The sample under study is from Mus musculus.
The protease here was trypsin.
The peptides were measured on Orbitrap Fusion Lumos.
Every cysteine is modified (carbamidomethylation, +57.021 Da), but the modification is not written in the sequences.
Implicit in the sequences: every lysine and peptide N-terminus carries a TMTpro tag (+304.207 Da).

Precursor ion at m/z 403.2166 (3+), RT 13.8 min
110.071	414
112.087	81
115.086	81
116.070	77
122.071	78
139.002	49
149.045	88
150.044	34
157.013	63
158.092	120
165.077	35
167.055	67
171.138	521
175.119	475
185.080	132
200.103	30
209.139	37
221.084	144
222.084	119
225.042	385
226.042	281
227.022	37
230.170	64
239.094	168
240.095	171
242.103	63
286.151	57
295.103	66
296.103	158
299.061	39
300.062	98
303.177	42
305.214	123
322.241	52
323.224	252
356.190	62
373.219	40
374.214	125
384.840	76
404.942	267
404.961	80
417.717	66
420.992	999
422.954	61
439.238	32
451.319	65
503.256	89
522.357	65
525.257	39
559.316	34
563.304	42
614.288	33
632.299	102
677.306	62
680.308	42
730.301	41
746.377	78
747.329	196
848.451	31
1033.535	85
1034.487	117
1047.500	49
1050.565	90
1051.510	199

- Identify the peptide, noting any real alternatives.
  RDEEAQR
Match probability: 0.99

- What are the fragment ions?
  175.12	y1
303.18	y2
374.21	y3
503.26	y4
632.30	y5
747.33	y6
417.72	b4 2+
158.09	y1-NH3
286.15	y2-NH3
614.29	y5-H2O
730.30	y6-NH3
559.32	b2-NH3
112.09	R-NH3 immonium
305.21	cleaved tag